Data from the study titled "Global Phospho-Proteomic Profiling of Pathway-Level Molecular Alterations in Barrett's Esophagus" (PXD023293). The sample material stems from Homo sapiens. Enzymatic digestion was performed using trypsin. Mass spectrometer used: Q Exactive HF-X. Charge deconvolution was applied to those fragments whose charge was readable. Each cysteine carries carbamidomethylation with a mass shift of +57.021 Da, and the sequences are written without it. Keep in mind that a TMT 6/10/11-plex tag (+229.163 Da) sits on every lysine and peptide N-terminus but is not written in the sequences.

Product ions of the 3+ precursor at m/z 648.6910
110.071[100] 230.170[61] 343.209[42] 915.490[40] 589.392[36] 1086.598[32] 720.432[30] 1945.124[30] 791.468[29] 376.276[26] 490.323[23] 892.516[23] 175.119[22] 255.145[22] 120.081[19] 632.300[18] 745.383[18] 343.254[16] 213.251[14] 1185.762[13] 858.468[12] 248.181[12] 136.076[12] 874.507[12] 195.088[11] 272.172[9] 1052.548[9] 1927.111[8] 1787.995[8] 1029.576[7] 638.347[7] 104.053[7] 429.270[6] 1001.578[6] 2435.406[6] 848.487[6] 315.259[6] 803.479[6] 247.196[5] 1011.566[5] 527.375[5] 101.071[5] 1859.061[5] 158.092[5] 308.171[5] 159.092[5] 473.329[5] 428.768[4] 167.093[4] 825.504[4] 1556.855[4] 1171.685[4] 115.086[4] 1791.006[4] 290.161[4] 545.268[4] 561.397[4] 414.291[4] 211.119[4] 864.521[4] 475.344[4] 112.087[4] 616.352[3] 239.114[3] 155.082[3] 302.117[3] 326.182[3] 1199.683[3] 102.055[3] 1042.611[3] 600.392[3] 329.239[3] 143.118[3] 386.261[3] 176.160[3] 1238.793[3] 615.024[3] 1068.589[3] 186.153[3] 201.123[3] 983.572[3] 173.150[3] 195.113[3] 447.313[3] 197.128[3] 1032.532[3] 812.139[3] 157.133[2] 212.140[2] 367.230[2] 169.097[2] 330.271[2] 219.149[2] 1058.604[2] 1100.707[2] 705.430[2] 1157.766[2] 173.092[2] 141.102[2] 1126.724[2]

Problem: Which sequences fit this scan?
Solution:
  IFVMATHGLLSSDAPR (secure, 99%)

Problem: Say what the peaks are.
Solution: Imm-H 110.071 | cleaved tag 230.170 | y3 343.209 | y9 915.490 | b3 589.392 | b8 1086.598 | b4 720.432 | b5 791.468 | b2 490.323 | b6 892.516 | y1 175.119 | y2-NH3 255.145 | Imm-F 120.081 | y6 632.300 | y7 745.383 | b1 343.254 | y8 858.468 | b6-H2O 874.507 | internal HG 195.088 | y2 272.172 | y10 1052.548 | b7 1029.576 | Imm-M 104.053 | a7 1001.578 | a1 315.259 | b7-H2O 1011.566 | y1-NH3 158.092 | internal HGL 308.171 | internal HG-CO 167.093 | a9 1171.685 | y5 545.268 | a3 561.397 | internal TH-CO 211.119 | a6 864.521 | Imm-R-NH3 112.087 | internal TH 239.114 | internal AT-H2O 155.082 | y3-NH3 326.182 | b9 1199.683 | b8-H2O 1068.589 | internal LS 201.123 | internal AP 169.097 | a8 1058.604 | internal AT 173.092 | internal AP-CO 141.102